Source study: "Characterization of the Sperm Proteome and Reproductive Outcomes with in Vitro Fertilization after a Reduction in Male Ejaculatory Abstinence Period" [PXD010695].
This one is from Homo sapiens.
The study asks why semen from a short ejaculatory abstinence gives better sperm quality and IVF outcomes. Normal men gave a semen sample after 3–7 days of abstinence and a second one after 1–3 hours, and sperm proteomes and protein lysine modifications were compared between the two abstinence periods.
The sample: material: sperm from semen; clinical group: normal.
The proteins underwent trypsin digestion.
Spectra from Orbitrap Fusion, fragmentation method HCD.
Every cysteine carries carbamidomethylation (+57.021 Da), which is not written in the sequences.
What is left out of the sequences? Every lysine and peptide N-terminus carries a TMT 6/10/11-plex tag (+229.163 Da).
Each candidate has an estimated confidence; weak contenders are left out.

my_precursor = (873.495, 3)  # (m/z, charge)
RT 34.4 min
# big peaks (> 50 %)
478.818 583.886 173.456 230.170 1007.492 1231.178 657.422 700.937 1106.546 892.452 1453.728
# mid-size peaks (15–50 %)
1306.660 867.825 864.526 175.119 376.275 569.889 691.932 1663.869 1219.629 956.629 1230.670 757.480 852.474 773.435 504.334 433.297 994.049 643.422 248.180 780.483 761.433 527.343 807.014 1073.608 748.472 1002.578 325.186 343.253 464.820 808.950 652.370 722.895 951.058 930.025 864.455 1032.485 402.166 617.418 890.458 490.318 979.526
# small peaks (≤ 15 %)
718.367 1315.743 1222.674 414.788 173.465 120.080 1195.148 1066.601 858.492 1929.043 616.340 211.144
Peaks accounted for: 376.28 (y1), 490.32 (y2), 761.43 (y5), 1002.58 (y7), 1073.61 (y8), 1315.74 (y10), 951.06 (y13^2+), 718.37 (b4), 652.37 (b7^2+), 773.44 (b9^2+), 808.95 (b10^2+), 994.05 (b13^2+), 867.83 (prec-NH3^3+), 230.17 (cleaved tag)
Top candidate: MEIDLKDLEAQIEAANK, 0.99
Calculated monoisotopic mass: 2617.4605 Da; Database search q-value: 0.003; Protein: Myosin-10 (MYH10, P35580); Position in protein: 1622-1638; Taxon: Homo sapiens; Observed mass: 2617.463 Da; Order not shown by the fragments: M1-D4, L5-D7, L8-E9, Q11-I12